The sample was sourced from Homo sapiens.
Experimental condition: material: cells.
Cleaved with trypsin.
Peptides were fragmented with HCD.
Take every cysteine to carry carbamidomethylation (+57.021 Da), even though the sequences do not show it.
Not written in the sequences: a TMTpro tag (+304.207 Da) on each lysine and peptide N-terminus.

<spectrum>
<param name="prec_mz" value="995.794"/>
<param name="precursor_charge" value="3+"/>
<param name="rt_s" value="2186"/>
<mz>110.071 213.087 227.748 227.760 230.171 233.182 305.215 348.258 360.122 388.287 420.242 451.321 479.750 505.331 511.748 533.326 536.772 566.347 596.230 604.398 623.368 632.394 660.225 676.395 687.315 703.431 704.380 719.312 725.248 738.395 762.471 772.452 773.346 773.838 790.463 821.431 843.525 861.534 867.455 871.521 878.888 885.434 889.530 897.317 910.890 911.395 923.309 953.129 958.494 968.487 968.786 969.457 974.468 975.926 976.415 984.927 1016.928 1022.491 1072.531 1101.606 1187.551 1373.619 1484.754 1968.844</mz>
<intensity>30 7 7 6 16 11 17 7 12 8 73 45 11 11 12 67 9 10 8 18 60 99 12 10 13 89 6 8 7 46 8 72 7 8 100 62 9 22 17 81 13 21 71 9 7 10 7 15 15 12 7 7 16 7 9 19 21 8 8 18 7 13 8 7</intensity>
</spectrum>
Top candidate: DLVASVPDM[+15.9949]QGDGEDNHM[+15.9949]DGDK
Reliability: 99%
Modified residues: oxidation on M9 and oxidation on M18; Elemental formula: C109[13C]14H195N29[15N]4O48S2; Calculated mass: 2984.3625 Da; Matched intensity: 80%; Cleavages seen: 14 of 21; Organism: Homo sapiens; Observed mass: 2984.360 Da; Order taken from the database: P7-D8, M9-D12, G13-N16
Interpreted peaks: 451.321: y1+; 566.347: y2+; 623.368: y3+; 738.395: y4+; 885.434: y5+; 1022.491: y6+; 511.748: y6++; 719.312: y10++; 420.242: b1+; 533.326: b2+; 632.394: b3+; 703.431: b4+; 790.463: b5+; 889.530: b6+; 1101.606: b8+; 821.431: y5-CH4SO+; 958.494: y6-CH4SO+; 479.750: y6-CH4SO++; 1072.531: y7-CH4SO+; 1373.619: y10-CH4SO+; 687.315: y10-CH4SO++; 772.452: b5-H2O+; 871.521: b6-H2O+; 1484.754: b12-CH4SO+; 505.331: a2+; 604.398: a3+; 762.471: a5+; 861.534: a6+; 974.468: parent-CH4SO+++; 213.087: PD internal; 360.122: PDM[+15.9949] internal; 660.225: PDM[+15.9949]QGD internal; 110.071: immonium H; 305.215: tag ion